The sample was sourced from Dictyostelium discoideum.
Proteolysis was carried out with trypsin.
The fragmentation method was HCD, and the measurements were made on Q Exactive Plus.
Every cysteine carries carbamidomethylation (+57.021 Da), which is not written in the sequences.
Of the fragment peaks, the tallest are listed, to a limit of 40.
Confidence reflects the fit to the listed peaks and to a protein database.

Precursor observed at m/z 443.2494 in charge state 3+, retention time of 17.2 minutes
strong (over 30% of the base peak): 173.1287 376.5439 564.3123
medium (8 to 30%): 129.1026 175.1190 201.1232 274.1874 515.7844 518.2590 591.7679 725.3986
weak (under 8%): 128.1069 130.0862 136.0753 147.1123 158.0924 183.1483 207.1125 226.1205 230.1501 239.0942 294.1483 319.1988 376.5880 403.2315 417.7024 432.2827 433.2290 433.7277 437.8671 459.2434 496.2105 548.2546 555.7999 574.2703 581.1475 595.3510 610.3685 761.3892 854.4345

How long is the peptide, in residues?
It contains 11 residues.

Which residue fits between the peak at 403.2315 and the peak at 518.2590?
A gap of 115.0275 fits aspartate (D), residue mass 115.0269.

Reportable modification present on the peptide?
No.

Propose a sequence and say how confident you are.
1. SLPIRKDDEVR 99%

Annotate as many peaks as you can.
y1 (175.1190) | y2 (274.1874) | y3 (403.2315) | y4 (518.2590) | y7^2+ (459.2434) | y8^2+ (515.7844) | y9^2+ (564.3123) | y9^3+ (376.5439) | b2 (201.1232) | y1-NH3 (158.0924) | y9-NH3^2+ (555.7999) | a2 (173.1287) | internal-PIRKD (610.3685) | internal-PIRKDD (725.3986)